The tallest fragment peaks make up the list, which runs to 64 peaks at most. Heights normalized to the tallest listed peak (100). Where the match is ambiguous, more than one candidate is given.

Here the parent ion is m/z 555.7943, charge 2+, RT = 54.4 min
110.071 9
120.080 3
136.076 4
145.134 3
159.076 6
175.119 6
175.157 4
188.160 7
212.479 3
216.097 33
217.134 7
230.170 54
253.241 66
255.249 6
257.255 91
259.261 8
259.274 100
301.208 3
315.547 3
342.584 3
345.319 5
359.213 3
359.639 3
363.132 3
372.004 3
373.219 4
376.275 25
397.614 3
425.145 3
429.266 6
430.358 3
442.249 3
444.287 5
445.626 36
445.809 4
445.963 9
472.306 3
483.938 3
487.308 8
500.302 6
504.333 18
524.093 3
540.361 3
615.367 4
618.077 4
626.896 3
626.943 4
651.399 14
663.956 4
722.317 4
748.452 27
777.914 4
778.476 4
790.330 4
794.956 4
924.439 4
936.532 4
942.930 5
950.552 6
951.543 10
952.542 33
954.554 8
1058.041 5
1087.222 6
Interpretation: TGGM(+15.99)PFQK(+229.16)
Estimated confidence: 99%
PTMs: oxidation on M4 and a TMT 6/10/11-plex tag on K8 | Formula: C46[13C]4H80N11[15N]O14S | Monoisotopic mass: 1109.5742 Da | Matched intensity: 26% | Bond coverage: 6 of 7 | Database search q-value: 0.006 | Order not fixed by the main ion series: T1-G2
Peak annotations: 120.080 immonium F, 159.076 b2, 216.097 b3, 230.170 tag ion, 363.132 b4, 376.275 y1, 487.308 y2-17, 504.333 y2, 651.399 y3, 748.452 y4

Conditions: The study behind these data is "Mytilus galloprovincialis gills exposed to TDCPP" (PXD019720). Taxon: Mytilus galloprovincialis. Sample conditions: run type: fraction series; material: gills; mixed conditions: control, solvent control (acetone) and TDCPP 10 µg/L at 7 and 28 days; extract: high pH reversed-phase peptide fraction; fraction: fraction 5. Digestion enzyme: trypsin. Instrument: LTQ Orbitrap Elite.